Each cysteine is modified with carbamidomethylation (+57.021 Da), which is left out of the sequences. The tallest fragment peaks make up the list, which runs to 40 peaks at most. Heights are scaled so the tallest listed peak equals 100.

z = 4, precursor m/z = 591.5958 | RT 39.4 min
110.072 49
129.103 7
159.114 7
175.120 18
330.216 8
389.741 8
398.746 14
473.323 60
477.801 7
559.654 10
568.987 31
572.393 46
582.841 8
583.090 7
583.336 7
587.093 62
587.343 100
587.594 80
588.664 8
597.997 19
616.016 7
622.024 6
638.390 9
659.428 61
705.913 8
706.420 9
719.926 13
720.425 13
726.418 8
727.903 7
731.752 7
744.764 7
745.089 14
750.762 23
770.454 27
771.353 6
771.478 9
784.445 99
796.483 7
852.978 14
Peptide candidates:
1. LGSLSARIRHLAYEHSVGKLR (prob. 0.99)
Modified residues: none
Molecular formula: C104H175N35O28
Calculated mass: 2362.3346 Da
Bond coverage: 10 of 20
Taxon: Homo sapiens
Neutral mass: 2362.354 Da
Residues the ladder does not order: S3-R9, H10-A12, G18-L20
Peak identities:
110.072 Imm-H
175.120 y1
330.216 y6^2
389.741 y7-H2O^2
398.746 y7^2
473.323 y4
477.801 b9^2
568.987 b15^3
572.393 y5
587.093 prec-H2O^4
587.343 prec-NH3^4
587.594 prec-NH3^4 isotope
597.997 b16^3
638.390 b12^2
659.428 y6
719.926 b13^2
720.425 b13^2 isotope
731.752 y19^3
750.762 y20^3
784.445 b14^2
796.483 y7
852.978 b15^2

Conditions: The sample was obtained from Homo sapiens. The protease here was trypsin. The experiment used HCD for fragmentation.